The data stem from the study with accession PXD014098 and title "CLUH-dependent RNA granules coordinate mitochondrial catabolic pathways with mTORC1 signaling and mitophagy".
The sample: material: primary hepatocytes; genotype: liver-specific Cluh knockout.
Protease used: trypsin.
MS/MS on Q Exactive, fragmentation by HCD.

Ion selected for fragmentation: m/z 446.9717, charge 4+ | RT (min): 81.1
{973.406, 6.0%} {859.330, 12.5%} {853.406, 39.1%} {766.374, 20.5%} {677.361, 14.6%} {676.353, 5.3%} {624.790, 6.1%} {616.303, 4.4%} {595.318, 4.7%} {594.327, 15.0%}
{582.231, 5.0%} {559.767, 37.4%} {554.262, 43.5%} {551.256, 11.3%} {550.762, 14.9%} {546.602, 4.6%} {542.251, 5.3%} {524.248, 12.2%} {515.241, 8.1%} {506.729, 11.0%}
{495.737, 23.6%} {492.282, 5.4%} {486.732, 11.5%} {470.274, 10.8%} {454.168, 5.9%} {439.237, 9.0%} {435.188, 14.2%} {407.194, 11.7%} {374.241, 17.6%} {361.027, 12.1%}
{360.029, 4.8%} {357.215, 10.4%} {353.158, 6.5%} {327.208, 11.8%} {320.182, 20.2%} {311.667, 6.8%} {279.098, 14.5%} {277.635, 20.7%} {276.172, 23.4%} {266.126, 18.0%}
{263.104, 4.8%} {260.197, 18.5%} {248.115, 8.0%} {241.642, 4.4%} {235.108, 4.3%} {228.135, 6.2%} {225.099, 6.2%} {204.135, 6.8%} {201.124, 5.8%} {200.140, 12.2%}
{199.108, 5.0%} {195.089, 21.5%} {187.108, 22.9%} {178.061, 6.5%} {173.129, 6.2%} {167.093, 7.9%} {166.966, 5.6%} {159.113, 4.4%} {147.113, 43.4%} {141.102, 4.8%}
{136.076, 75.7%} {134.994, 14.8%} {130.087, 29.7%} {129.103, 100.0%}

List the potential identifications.
FKYDIAGHSGDGYNIK (almost certain)

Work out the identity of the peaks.
129.103 y1-H2O
130.087 y1-NH3
136.076 imm. Y
147.113 y1
167.093 int(GH-CO)
195.089 int(GH)
200.140 int(NI-CO)
225.099 int(HS)
228.135 int(NI)
260.197 y2
266.126 int(AGH)
276.172 b2
277.635 b4++
279.098 int(YD)
353.158 int(AGHS)
357.215 y3-NH3
374.241 y3
407.194 int(KYD)
439.237 b3
486.732 y9-H2O++
495.737 y9++
515.241 y10-H2O++
524.248 y10++
546.602 y15+++
550.762 y11-H2O++
551.256 y11-NH3++
554.262 b4
559.767 y11++
594.327 y5
616.303 y12++
624.790 b12++
766.374 y7
853.406 y8

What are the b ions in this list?
b2, b3, b4 and b12.

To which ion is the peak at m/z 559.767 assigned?
Identity of m/z 559.767: y11++ - the last 11 residues (AGHSGDGYNIK), charge 2+.